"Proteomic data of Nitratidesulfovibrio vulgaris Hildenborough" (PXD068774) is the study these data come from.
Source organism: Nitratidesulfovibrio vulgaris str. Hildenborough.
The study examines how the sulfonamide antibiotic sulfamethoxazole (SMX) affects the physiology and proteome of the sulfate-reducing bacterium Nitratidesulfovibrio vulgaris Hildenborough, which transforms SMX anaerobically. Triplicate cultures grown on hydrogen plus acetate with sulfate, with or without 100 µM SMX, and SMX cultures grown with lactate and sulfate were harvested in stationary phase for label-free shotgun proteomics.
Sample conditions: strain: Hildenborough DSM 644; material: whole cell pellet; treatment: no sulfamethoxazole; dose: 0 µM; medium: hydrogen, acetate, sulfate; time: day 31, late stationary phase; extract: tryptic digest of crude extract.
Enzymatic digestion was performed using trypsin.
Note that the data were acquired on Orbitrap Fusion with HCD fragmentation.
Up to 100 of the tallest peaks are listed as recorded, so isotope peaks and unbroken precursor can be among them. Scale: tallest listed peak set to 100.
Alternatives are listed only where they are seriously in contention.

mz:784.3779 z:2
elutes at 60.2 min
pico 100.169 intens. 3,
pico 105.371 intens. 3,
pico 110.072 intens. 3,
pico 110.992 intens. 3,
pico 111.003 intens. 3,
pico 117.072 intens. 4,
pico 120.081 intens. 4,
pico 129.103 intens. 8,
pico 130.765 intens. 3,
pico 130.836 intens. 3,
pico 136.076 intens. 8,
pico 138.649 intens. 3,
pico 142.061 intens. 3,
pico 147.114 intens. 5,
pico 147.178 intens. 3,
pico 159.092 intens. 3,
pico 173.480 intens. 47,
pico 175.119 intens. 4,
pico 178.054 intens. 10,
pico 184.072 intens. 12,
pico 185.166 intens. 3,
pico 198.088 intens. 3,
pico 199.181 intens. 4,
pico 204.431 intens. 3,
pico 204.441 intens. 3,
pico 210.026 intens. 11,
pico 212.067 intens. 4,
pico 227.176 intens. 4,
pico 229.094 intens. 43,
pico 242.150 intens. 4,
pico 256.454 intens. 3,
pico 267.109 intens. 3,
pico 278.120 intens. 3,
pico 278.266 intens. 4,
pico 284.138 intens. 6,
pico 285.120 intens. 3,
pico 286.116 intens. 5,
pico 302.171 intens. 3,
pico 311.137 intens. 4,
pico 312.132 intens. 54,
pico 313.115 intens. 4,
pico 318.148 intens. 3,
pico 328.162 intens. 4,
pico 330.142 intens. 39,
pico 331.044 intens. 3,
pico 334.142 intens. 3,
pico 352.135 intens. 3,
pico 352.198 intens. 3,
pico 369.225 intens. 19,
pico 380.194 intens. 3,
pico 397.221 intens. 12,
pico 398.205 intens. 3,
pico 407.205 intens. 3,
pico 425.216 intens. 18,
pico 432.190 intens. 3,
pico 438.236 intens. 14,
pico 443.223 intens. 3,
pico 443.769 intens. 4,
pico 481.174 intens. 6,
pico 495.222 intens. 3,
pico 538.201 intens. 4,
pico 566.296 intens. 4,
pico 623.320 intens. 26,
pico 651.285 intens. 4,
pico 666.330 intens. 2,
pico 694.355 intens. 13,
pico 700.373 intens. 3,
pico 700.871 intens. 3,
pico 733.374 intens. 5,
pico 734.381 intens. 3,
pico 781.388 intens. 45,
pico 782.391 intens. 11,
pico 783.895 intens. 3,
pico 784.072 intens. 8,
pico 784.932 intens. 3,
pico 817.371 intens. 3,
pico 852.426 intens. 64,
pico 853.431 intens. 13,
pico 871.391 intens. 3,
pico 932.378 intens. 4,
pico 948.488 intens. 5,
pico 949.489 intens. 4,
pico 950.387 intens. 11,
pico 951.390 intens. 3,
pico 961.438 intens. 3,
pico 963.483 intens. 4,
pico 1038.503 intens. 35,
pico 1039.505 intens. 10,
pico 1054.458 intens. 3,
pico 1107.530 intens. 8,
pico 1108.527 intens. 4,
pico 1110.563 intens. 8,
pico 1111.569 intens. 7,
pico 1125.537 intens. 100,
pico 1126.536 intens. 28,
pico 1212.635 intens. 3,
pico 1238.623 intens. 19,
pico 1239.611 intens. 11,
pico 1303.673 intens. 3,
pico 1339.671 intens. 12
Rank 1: (cam)-GNTISWASAGQSGFK (70%)
Measured neutral mass: 1566.741 Da
Peak annotations: 147.114 (y1), 438.236 (y4), 566.296 (y5), 623.320 (y6), 694.355 (y7), 781.388 (y8), 852.426 (y9), 1038.503 (y10), 1125.537 (y11), 1238.623 (y12), 1339.671 (y13), 229.094 (b2), 330.142 (b3), 443.223 (b4), 129.103 (y1-H2O), 1107.530 (y11-H2O), 212.067 (b2-NH3), 312.132 (b3-H2O), 313.115 (b3-NH3), 425.216 (b4-H2O), 302.171 (internal TIS), 432.190 (internal SWAS), 120.081 (F immonium), 159.092 (W immonium), 782.391 (y8 isotope), 853.431 (y9 isotope), 1039.505 (y10 isotope), 1108.527 (y11-H2O isotope), 1126.536 (y11 isotope)